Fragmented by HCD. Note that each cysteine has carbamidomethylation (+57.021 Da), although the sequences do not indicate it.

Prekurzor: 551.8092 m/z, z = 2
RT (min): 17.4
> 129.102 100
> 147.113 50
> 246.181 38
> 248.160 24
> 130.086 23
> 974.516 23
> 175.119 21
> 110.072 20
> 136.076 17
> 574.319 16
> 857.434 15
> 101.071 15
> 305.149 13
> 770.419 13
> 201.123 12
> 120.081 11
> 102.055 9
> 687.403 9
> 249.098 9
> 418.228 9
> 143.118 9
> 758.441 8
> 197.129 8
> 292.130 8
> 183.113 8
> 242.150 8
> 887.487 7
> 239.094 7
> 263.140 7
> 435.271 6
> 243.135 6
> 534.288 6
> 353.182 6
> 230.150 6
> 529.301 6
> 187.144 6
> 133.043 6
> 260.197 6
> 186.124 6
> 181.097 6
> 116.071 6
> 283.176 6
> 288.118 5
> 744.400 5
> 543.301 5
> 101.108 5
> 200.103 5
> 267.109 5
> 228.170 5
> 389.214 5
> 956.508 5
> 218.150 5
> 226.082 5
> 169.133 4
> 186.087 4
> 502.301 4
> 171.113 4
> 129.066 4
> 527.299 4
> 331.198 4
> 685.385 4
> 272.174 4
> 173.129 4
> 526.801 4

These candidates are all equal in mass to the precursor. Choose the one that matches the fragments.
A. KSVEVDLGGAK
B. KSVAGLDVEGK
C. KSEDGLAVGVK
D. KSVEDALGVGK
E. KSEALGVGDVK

Answer: E
How many b and y ions does each candidate match? 5 for A, 4 for B, 7 for C, 4 for D and 12 for E.

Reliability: confident
Interpreted peaks: 101.108 = a1, 102.055 = E immonium, 129.102 = y1-H2O, 130.086 = y1-NH3, 147.113 = y1, 228.170 = y2-H2O, 242.150 = int. ALG, 246.181 = y2, 288.118 = int. SEA, 418.228 = y4, 529.301 = b5, 543.301 = p-NH3²⁺, 574.319 = y6, 685.385 = b7, 687.403 = y7, 758.441 = y8, 857.434 = b9, 887.487 = y9, 956.508 = b10, 974.516 = y10